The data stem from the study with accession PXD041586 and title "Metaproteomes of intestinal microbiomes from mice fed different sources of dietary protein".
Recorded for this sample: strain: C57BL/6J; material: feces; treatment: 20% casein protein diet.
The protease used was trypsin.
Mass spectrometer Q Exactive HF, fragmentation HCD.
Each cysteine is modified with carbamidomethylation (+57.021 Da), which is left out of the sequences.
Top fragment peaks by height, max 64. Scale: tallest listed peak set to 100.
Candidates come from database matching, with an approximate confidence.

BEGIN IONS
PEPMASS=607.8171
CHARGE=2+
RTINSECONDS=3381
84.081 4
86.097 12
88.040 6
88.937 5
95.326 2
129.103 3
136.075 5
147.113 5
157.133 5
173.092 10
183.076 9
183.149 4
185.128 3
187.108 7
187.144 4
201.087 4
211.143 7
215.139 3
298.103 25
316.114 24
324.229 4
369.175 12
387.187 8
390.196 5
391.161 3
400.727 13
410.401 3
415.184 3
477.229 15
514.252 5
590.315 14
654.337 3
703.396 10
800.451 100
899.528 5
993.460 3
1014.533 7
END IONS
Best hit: EADVPLISNEK, probability 99%
Modified residues: none
Formula: C52H87N13O20
Theoretical neutral mass: 1213.6190 Da
Share of listed intensity explained: 83%
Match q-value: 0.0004
Order not fixed by the main ion series: E1-A2, N9-E10
Peaks accounted for:
Imm-K-NH3 84.08
Imm-L/I 86.10
Imm-D 88.04
y1-H2O 129.10
y1 147.11
a2 173.09
b2-H2O 183.08
int. PL-CO 183.15
b2 201.09
int. PL 211.14
b3-H2O 298.10
b3 316.11
int. PLI 324.23
a4 387.19
y3 390.20
y7²⁺ 400.73
b4 415.18
y4 477.23
y5 590.32
y6 703.40
y7 800.45
y8 899.53
y9 1014.53